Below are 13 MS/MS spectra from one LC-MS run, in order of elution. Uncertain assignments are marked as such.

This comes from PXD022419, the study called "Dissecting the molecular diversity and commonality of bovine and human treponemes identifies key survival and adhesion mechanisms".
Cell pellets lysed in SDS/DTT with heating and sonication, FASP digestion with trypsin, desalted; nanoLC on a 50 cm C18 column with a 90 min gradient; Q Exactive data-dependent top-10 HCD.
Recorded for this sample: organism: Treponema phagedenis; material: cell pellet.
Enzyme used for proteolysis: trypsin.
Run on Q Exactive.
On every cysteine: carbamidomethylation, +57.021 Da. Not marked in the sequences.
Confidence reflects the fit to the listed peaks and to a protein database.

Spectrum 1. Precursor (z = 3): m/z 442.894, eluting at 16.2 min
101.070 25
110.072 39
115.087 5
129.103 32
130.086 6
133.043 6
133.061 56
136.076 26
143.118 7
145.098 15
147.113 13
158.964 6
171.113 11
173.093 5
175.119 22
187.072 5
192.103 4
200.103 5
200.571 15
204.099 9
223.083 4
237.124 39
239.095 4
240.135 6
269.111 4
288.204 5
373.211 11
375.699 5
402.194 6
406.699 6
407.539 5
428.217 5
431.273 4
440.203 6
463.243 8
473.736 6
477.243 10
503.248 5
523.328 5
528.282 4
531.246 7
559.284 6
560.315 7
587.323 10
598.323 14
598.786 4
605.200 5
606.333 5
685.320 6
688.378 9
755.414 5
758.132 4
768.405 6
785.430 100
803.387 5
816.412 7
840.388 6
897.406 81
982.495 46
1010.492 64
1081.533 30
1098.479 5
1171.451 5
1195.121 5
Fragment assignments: no ion series assigned
Ranked matches: unknown

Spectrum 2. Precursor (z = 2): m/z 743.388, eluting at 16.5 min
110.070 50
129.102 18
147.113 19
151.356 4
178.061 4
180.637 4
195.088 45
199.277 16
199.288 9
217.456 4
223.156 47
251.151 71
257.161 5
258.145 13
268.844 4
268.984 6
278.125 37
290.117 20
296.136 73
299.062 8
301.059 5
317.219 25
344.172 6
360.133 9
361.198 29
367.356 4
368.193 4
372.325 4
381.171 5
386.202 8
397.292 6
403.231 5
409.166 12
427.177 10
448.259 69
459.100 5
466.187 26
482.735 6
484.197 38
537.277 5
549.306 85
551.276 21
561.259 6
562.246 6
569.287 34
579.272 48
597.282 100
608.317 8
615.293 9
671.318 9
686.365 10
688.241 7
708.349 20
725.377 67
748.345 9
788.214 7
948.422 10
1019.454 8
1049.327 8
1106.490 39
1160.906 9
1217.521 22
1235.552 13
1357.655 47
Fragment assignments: no ion series assigned
Ranked matches: no confident match
Part of the spectrum fits: HLQSAAENCAQQK, charge 2, m/z 742.85; its peaks: y1+ 147.113, b2+ 251.151, y3+ 403.231, b5+ 537.277, b6+ 608.317, y6+ 748.345, y8+ 948.422, y9+ 1019.454, y10+ 1106.490

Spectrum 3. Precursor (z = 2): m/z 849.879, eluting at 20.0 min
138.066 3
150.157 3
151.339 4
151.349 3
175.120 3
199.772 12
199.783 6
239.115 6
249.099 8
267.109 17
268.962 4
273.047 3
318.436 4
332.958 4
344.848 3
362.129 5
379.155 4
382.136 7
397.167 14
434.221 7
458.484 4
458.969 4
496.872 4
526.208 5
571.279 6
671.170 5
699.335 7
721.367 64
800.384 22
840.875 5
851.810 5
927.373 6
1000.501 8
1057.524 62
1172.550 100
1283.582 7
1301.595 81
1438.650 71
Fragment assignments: no ion series assigned
Ranked matches: not identified
Part of the spectrum fits: MQHEDGSITQHCVR, charge 2, m/z 849.38; its peaks: y1+ 175.120, b3+ 397.167, y3+ 434.221, b4+ 526.208, y4+ 571.279, y5+ 699.335, y6+ 800.384, y8+ 1000.501, y9+ 1057.524, y10+ 1172.550, y11+ 1301.595, y12+ 1438.650

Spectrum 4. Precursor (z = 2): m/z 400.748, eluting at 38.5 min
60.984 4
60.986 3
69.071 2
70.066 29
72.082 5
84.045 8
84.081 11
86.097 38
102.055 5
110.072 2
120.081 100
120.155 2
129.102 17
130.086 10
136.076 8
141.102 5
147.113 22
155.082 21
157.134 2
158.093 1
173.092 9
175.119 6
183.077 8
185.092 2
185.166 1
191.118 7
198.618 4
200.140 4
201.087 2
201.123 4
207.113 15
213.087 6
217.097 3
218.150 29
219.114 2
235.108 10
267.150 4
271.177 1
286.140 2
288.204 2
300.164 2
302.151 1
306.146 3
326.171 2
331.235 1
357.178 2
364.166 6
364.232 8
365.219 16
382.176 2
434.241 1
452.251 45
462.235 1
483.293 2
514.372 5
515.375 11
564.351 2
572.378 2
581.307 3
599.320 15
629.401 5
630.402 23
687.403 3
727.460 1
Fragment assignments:
ion	m/z
b5-H2O+	452.251
L/I immonium	86.097
y2+	218.150
y1+	147.113
y1-H2O+	129.102
K-NH3 immonium	84.081
y1-NH3+	130.086
y2-H2O+	200.140
a2+	201.123
y7+	687.403
internal-DGIA	357.178
y6+	572.378
b3+	286.140
y3+	331.235
Ranked matches:
- IDGIALAK (good)
- LDLGAIAK (speculative)
Different peptides fit this precursor.
Calculated mass: 799.4804 Da; Intensity explained: 33%

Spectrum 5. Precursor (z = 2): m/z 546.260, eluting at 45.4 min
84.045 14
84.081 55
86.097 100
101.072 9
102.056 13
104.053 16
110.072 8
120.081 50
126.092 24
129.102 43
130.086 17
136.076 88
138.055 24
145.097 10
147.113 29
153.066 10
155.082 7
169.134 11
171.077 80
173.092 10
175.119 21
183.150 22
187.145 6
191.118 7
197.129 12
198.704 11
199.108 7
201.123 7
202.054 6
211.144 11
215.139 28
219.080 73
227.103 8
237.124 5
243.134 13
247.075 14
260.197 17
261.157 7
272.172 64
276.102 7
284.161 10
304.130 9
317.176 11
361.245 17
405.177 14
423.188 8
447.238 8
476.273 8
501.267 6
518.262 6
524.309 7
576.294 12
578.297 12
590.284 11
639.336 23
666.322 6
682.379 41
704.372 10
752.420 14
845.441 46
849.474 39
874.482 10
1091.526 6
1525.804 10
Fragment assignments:
ion	m/z
L/I immonium	86.097
K-NH3 immonium	84.081
y1-H2O+	129.102
y1+	147.113
y2+	260.197
y1-NH3+	130.086
E-H2O immonium	84.045
E immonium	102.056
b2+	201.123
Ranked matches:
- SLEEEEDIK (tentative)
Probable co-eluting peptide: IEPLYSEIK, charge 2, m/z 546.30; its peaks: b2+ 243.134, y4+ 476.273, y5+ 639.336, y6+ 752.420, y7+ 849.474

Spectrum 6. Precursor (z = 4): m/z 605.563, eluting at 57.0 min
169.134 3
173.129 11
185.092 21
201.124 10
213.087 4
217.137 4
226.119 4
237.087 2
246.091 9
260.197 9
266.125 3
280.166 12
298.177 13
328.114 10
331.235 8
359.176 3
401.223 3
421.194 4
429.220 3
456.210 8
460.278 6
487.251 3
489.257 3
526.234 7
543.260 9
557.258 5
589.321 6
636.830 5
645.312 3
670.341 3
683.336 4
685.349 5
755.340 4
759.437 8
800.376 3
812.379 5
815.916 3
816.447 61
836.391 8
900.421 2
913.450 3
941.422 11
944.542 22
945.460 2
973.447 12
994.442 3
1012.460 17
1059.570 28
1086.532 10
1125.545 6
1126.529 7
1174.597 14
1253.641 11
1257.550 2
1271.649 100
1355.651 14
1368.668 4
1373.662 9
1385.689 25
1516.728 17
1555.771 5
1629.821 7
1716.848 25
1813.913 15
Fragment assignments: no ion series assigned
Ranked matches: none found

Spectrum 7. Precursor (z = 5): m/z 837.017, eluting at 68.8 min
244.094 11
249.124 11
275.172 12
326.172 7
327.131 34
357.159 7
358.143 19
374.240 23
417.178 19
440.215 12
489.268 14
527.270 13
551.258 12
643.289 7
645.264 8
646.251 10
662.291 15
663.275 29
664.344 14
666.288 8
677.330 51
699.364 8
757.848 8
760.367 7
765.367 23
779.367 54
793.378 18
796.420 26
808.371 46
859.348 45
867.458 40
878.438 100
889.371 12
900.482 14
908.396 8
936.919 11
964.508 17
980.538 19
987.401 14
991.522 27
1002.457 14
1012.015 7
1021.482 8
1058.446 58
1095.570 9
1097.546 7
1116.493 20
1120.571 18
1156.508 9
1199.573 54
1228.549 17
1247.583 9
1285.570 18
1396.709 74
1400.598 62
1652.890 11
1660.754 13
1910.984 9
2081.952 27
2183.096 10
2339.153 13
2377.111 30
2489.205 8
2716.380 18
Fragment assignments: no ion series assigned
Ranked matches: none found

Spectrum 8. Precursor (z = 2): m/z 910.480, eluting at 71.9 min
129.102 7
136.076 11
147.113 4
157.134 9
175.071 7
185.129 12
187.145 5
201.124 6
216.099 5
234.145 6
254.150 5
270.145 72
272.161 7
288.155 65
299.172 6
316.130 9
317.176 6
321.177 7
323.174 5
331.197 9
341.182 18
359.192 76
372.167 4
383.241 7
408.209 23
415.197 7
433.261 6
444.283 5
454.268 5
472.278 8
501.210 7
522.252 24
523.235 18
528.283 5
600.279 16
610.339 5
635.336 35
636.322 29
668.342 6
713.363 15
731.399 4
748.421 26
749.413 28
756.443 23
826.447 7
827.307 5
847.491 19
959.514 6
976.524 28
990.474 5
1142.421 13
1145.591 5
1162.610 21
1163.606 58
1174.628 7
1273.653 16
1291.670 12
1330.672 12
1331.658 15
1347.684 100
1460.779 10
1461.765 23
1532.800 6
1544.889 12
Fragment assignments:
ion	m/z
y12+	1347.684
b4+	359.192
b3-H2O+	270.145
b3+	288.155
y10+ M+1	1163.606
y6+	635.336
y9+	976.524
y7+	748.421
y5+	522.252
y4+	408.209
y10+	1162.610
y8+	847.491
b4-H2O+	341.182
y11-NH3+	1273.653
y12-NH3+	1330.672
internal-LA	185.129
y13+	1460.779
internal-LA-CO	157.134
a4+	331.197
internal-WE	316.130
b5+	472.278
internal-SLA	272.161
internal-WEV	415.197
internal-GQWE	501.210
y1-H2O+	129.102
b2+	175.071
y3+	321.177
y2+	234.145
internal-IGQ	299.172
internal-SL	201.124
y9-NH3+	959.514
internal-WEVI	528.283
a5+	444.283
internal-SLA-H2O	254.150
y10-NH3+	1145.591
b5-H2O+	454.268
y7-NH3+	731.399
internal-GQW	372.167
y1+	147.113
Ranked matches:
- SSLAIGQWEVILNSSSK via the M+1 peak (good)
Calculated mass: 1817.9523 Da; Intensity explained: 72%

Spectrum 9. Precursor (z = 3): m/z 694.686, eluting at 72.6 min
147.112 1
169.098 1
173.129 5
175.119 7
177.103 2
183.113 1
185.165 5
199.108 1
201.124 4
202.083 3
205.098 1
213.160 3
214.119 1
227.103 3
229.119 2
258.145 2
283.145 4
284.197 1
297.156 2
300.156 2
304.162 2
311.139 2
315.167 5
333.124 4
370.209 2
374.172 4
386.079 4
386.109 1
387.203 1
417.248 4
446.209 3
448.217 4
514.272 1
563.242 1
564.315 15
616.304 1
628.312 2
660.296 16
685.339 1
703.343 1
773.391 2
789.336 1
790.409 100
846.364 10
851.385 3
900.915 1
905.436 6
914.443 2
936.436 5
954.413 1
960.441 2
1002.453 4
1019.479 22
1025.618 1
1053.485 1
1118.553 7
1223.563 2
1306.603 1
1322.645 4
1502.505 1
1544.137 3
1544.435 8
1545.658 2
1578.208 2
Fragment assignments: no ion series assigned
Ranked matches: unassigned
Part of the spectrum fits: ISNMISLGFVNDPEFIER, charge 3, m/z 694.36; its peaks: y1+ 175.119, b2+ 201.124, y2+ 304.162, b3+ 315.167, y3+ 417.248, b4+ 446.209, y4+ 564.315, y6+ 790.409, y7+ 905.436, y8+ 1019.479, y9+ 1118.553, y11+ 1322.645

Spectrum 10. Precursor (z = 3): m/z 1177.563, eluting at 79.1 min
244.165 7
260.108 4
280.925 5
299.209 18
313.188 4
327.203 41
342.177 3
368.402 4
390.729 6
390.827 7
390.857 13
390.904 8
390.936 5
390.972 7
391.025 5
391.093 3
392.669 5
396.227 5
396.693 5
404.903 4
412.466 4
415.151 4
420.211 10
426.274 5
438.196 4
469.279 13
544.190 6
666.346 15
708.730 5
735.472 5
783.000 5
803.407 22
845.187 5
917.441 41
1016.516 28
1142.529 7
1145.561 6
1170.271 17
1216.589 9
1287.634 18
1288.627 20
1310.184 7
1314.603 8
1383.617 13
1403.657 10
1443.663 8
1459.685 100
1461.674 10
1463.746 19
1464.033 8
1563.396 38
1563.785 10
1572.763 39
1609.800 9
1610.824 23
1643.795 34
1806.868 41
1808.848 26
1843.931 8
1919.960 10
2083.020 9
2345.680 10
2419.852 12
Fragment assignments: no ion series assigned
Ranked matches: not identified
Part of the spectrum fits: GGIVVNSQMQTSDEYIYALGDAAEVNHFVSGEK, charge 3, m/z 1176.90; its peaks: b4+ 327.203, y4+ 420.211, b5+ 426.274, y6+ 666.346, y7+ 803.407, y8+ 917.441, y9+ 1016.516, y10+ 1145.561, y11+ 1216.589, y12+ 1287.634, y14+ 1459.685, y15+ 1572.763, y16+ 1643.795, y17+ 1806.868, y18+ 1919.960, y19+ 2083.020

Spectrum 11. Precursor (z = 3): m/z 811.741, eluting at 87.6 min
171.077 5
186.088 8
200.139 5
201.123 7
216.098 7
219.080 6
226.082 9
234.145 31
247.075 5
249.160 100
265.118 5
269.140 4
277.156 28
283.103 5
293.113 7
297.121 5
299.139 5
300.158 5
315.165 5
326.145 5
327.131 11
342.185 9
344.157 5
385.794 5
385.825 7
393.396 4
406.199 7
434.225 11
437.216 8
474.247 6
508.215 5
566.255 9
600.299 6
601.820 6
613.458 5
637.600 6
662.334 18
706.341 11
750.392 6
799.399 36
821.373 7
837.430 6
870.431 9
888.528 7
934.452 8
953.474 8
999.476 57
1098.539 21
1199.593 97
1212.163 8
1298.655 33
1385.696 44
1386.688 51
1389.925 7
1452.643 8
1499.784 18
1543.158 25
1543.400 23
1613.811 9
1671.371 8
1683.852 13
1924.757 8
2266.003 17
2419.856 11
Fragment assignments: no ion series assigned
Ranked matches: not identified

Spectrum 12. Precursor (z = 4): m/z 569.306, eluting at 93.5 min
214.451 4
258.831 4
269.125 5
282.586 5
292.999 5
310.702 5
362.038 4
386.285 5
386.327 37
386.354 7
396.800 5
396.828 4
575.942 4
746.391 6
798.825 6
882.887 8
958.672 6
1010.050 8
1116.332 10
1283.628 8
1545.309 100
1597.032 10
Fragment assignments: no ion series assigned
Ranked matches: not identified

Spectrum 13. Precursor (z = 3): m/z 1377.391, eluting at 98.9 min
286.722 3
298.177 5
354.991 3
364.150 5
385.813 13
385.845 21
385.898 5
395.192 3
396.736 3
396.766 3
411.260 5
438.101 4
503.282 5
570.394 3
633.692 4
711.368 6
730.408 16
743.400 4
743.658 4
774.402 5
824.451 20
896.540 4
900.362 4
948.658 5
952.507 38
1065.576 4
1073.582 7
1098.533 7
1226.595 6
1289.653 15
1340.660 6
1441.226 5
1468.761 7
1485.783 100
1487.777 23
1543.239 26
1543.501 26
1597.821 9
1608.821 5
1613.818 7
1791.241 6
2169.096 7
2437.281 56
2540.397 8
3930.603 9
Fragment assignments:
ion	m/z
y13+	1485.783
y22+	2437.281
y6+	730.408
y11+	1289.653
y9+	1073.582
y13-NH3+	1468.761
internal-PTVI	411.260
b7+	774.402
b3+	364.150
y4+	503.282
internal-PTV	298.177
y13++	743.400
Ranked matches:
- DFTPTVIYSILENSLPGLKDEALQPVSETLENIDQIK (good)
Calculated mass: 4129.1358 Da; Intensity explained: 43%